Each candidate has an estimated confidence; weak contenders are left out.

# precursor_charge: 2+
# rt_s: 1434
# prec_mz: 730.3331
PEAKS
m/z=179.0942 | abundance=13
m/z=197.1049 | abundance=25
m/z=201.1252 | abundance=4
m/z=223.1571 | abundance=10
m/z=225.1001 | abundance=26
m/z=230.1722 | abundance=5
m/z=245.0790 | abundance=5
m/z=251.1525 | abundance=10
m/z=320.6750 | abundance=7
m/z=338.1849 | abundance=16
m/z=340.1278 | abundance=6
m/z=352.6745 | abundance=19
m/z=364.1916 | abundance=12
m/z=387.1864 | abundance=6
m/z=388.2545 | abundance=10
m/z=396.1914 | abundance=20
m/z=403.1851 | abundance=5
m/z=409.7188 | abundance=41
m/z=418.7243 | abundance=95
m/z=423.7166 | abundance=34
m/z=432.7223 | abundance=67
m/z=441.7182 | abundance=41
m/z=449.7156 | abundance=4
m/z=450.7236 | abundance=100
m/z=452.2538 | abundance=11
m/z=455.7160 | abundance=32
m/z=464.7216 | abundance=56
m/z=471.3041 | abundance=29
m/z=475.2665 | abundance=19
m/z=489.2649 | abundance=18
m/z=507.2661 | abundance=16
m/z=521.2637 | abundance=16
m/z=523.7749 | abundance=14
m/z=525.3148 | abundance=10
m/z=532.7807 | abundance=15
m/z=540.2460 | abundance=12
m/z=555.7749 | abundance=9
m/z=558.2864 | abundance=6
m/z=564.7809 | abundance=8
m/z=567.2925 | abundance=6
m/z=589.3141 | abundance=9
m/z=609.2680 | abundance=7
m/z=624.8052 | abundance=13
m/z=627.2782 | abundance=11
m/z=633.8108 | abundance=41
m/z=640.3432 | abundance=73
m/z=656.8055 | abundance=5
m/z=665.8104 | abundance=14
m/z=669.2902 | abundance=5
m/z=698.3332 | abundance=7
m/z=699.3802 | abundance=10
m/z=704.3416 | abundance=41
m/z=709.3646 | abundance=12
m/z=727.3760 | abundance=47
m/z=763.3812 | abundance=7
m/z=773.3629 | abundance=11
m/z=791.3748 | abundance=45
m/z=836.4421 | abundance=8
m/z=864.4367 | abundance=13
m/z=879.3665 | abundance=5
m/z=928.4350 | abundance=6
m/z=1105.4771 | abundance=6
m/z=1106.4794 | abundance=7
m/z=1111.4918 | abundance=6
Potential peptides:
  (+42.01)-MFPNHQDPEFR, uncertain
Observed mass: 1458.652 Da
Peak labels: {"y(6)-H2O^2": 387.19, "y(6)^2": 396.19, "y(7)-H2O^2": 455.72, "y(7)^2": 464.72, "b(5)": 669.29, "y(6)-H2O": 773.36, "y(6)": 791.37, "y(7)": 928.44}

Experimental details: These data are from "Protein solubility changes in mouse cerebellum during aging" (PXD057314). This sample is of Mus musculus origin. Recorded for this sample: run type: fraction series; material: cerebellum; fraction: 42. Proteins were digested with trypsin. Instrument = Orbitrap Exploris 480; fragmentation = HCD.